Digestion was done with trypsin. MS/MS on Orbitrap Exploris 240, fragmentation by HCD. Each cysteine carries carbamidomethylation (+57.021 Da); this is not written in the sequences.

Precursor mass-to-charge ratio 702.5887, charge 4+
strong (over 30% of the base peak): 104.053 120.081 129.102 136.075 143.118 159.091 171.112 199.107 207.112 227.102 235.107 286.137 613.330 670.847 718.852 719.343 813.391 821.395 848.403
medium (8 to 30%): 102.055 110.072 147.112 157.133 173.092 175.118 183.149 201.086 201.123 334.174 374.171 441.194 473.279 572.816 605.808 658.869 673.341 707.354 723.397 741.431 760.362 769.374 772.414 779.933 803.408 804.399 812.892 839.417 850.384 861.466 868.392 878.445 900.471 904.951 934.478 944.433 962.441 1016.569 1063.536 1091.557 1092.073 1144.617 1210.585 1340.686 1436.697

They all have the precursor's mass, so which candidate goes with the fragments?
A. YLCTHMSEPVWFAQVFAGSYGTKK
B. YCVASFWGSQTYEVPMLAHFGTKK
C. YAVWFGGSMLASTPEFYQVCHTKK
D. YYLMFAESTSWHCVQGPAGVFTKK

C, that is, YAVWFGGSMLASTPEFYQVCHTKK. Compare the matched b and y ions: 1 for A, 1 for B, 16 for C and 1 for D.

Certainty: 99%
Fragment annotation: 102.055 (imm(E)) | 104.053 (imm(M)) | 110.072 (imm(H)) | 120.081 (imm(F)) | 129.102 (y1-H2O) | 136.075 (imm(Y)) | 143.118 (int(AV-CO)) | 147.112 (y1) | 159.091 (imm(W)) | 171.112 (int(AV)) | 199.107 (int(TP)) | 207.112 (a2) | 227.102 (int(PE)) | 235.107 (b2) | 286.137 (int(STP)) | 334.174 (b3) | 374.171 (int(PEF)) | 605.808 (y9++) | 673.341 (y5) | 718.852 (y11++) | 760.362 (y12-H2O++) | 769.374 (y12++) | 772.414 (y6) | 812.892 (y13++) | 813.391 (y13++ isotope) | 839.417 (y14-H2O++) | 848.403 (y14++) | 850.384 (b8-H2O) | 868.392 (b8) | 900.471 (y7) | 904.951 (y15++) | 1063.536 (y8) | 1210.585 (y9) | 1436.697 (y11)